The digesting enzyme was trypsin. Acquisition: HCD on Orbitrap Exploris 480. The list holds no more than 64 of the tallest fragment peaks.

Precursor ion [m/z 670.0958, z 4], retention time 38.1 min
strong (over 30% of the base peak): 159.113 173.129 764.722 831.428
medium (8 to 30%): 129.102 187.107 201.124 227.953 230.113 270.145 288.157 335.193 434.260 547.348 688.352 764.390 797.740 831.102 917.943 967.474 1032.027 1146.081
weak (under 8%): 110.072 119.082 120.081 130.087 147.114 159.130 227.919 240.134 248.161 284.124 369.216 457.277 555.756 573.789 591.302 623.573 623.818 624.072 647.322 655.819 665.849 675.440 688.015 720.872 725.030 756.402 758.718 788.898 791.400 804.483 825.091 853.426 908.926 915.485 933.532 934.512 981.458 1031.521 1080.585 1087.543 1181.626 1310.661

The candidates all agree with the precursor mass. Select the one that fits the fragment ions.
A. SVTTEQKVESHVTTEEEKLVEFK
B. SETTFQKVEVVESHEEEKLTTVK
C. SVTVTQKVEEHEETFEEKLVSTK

C (SVTVTQKVEEHEETFEEKLVSTK).

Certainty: 99%
Labelled peaks:
mz,ion
147.114,y1
248.161,y2
335.193,y3
434.260,y4
547.348,y5
675.440,y6
804.483,y7
933.532,y8
1080.585,y9
1181.626,y10
1310.661,y11
788.898,y13++
853.426,y14++
917.943,y15++
967.474,y16++
1031.521,y17++
688.015,y17+++
1146.081,y19++
764.390,y19+++
831.102,y21+++
623.573,y21++++
187.107,b2
288.157,b3
129.102,y1-H2O
130.087,y1-NH3
647.322,y11-NH3++
908.926,y15-H2O++
270.145,b3-H2O
369.216,b4-H2O
159.113,a2
665.849,p-NH3++++
173.129,int. VT-CO
201.124,int. VT
230.113,int. TQ
457.277,int. VTQK
110.072,imm(H)
120.081,imm(F)
623.818,y21++++ isotope
624.072,y21++++ 2nd isotope
688.352,y17+++ isotope
764.722,y19+++ isotope
1032.027,y17++ isotope